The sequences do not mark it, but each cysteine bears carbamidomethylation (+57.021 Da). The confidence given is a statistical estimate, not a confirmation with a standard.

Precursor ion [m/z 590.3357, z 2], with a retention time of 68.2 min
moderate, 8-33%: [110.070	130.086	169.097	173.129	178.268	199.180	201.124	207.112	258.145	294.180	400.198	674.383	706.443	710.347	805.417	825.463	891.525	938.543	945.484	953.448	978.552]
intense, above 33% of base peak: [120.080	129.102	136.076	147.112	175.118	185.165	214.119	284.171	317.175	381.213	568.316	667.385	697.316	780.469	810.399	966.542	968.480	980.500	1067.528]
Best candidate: VNWLVNAVHK
Conf.: very strong
Mods: none; Calculated monoisotopic mass: 1178.6560 Da; Precursor mass error: +0.7 ppm; Explained intensity: 36%; Residues whose order the peaks leave open: V1-N2, N6-V8
Fragment ions: 147.112: y1; 284.171: y2; 568.316: y5; 667.385: y6; 780.469: y7; 966.542: y8; 214.119: b2; 400.198: b3; 129.102: y1-H2O; 130.086: y1-NH3; 110.070: immonium H

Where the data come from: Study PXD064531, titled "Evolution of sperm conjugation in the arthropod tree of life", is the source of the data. Sample conditions: organism: Cuerna striata; material: spermatostyles (pooled from several males); extract: SDS-PAGE gel slice, in-gel tryptic digest; fraction: gel slice 3. Digest: trypsin. The data come from Orbitrap Fusion Lumos.